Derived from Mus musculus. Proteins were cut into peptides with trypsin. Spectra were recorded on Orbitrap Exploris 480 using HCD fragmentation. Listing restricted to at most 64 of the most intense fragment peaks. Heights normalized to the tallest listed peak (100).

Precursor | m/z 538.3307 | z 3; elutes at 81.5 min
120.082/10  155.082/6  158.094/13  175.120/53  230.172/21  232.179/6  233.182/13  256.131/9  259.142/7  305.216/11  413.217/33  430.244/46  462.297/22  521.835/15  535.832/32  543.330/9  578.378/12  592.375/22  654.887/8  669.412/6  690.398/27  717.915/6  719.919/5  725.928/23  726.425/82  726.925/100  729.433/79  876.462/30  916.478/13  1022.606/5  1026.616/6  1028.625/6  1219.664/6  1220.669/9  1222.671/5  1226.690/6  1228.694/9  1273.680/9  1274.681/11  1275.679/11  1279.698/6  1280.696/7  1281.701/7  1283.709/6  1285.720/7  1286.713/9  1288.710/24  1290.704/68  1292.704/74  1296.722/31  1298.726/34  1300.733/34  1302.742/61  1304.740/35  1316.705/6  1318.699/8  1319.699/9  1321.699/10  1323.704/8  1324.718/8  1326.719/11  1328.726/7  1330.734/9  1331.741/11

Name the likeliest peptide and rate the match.
1. [TMTpro]-K[TMTpro]GEFLPGTR - 99%

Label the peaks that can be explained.
175.120: y1, 430.244: y4, 413.217: y4-NH3, 535.832: b4++, 876.462: y8, 690.398: y6, 462.297: b3++, 592.375: b5++, 158.094: y1-NH3, 305.216: intact tag, 120.082: Imm-F, 256.131: internal PGT, 543.330: y5, 259.142: y2-NH3, 669.412: b7++

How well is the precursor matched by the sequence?
The calculated m/z equals 538.3271; accordingly, the error equals +6.7 ppm.

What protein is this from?
RNA-binding protein Nova-2 (Nova2, A0A1W2P872), residues 445 to 453.

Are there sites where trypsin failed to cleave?
Number missed: 1, directly after K1.